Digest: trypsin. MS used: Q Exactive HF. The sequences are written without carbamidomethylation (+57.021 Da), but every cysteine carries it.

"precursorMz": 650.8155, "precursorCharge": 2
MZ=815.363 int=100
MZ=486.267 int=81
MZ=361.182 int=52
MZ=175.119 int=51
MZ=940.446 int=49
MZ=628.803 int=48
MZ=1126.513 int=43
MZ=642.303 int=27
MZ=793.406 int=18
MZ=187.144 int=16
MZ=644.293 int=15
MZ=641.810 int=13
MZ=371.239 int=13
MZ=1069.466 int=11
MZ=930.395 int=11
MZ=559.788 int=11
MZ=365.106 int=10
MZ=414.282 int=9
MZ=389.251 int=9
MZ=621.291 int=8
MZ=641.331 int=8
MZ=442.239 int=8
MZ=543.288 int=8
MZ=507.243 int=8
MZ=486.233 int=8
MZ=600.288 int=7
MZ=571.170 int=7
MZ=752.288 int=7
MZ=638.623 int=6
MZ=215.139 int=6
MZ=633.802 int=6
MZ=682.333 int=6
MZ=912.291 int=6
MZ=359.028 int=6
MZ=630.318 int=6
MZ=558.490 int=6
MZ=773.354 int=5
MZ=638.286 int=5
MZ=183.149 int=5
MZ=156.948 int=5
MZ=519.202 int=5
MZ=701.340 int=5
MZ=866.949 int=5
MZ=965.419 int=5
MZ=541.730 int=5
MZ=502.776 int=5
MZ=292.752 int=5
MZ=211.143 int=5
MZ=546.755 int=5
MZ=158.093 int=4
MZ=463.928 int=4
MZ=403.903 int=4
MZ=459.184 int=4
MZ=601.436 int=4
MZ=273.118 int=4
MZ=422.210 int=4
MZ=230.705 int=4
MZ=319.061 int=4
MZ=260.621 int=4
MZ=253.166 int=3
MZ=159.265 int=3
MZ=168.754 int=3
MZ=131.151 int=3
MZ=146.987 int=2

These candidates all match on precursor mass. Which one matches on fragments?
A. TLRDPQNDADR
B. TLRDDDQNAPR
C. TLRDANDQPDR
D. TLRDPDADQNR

Result: A, TLRDPQNDADR. Matching b and y ions: 10 for A, 8 for B, 8 for C and 8 for D.

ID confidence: confident
Assignments:
m/z 158.093: y1-NH3
m/z 175.119: y1
m/z 187.144: a2
m/z 215.139: b2
m/z 273.118: y2-NH3
m/z 361.182: y3
m/z 371.239: b3
m/z 459.184: y4-NH3
m/z 486.267: b4
m/z 600.288: y10 2+
m/z 641.810: p-H2O 2+
m/z 642.303: p-NH3 2+
m/z 815.363: y7
m/z 930.395: y8
m/z 940.446: b8
m/z 1069.466: y9-NH3
m/z 1126.513: b10